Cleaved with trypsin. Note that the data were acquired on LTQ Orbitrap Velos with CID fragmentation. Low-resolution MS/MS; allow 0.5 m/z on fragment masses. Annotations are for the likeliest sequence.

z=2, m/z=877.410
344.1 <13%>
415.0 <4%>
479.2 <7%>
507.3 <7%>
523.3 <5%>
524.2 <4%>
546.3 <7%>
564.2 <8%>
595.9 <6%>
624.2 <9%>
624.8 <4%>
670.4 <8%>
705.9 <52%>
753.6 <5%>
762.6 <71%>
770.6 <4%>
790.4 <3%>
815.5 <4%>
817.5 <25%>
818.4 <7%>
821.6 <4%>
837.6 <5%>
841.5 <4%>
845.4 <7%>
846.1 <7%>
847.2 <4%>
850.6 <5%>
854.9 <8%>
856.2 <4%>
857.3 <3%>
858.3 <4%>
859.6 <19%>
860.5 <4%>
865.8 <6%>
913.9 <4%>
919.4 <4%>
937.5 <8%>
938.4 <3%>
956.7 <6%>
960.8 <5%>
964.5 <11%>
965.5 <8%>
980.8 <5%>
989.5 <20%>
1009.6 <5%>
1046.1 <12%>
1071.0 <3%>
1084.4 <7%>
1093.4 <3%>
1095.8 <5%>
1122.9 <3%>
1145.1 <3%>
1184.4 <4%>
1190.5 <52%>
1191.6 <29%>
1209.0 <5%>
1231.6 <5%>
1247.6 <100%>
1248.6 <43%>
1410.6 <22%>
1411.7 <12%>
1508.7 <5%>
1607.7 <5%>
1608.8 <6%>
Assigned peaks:
y4: 523.3
y5: 670.4
y6: 817.5
y7: 964.5
y8: 1093.4
y9: 1190.5
y9^2: 595.9
y10: 1247.6
y10^2: 624.2
y11: 1410.6
y11^2: 705.9
y12^2: 762.6
b3: 344.1
b4: 507.3
b5: 564.2
b7: 790.4
b8: 937.5
b9: 1084.4
b10: 1231.6
b12: 1508.7
b13: 1607.7
b5-18: 546.3
b8-18: 919.4
a4: 479.2
y6+i: 818.4
b8+i: 938.4
y7+i: 965.5
y9+i: 1191.6
y10+i: 1248.6
y11+i: 1411.7
b13+i: 1608.8
Likeliest peptide: TELYGPEFFM(ox)NYVK (0.99)
Modifications: oxidation on M10
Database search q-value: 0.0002
Measured neutral mass: 1752.805 Da
Order not shown by the fragments: T1-E2, N11-Y12